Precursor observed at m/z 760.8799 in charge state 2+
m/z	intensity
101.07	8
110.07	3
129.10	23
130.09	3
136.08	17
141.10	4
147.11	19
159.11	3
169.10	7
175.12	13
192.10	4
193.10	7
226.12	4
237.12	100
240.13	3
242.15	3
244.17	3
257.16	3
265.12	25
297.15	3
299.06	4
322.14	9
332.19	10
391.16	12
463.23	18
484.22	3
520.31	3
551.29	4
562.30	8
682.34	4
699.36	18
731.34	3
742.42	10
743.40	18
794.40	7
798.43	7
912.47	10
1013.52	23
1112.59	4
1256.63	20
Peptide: TYGSVTNVHVMGQK
Confidence: almost certain, 99%
Competing matches: -
Theoretical neutral mass: 1519.7453 Da
Precursor mass error: -0.0 ppm
Intensity explained: 75%
Backbone bonds with an ion: 11 of 13
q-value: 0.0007
Protein: RRM domain-containing protein (PCOR1329_LOCUS46042, A0ABN9U9F9)
Stretches of unproven order: T1-Y2, G12-Q13
Marked peaks: y1 at 147.11, y3 at 332.19, y4 at 463.23, y5 at 562.30, y6 at 699.36, y7 at 798.43, y8 at 912.47, y9 at 1013.52, y10 at 1112.59, y12 at 1256.63, b2 at 265.12, b3 at 322.14, y1-18 at 129.10, y1-17 at 130.09, b4-18 at 391.16, a2 at 237.12, Imm-Q at 101.07, Imm-H at 110.07, Imm-Y at 136.08

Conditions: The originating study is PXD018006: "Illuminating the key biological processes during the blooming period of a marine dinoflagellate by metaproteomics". Sample: Prorocentrum donghaiense. The sample: material: cells (field phytoplankton); setting: coastal sea, dinoflagellate bloom area; extract: tryptic peptides, high-pH reversed-phase fraction. Proteins were digested with trypsin. Instrument used: Q Exactive HF. Fragmentation used: HCD.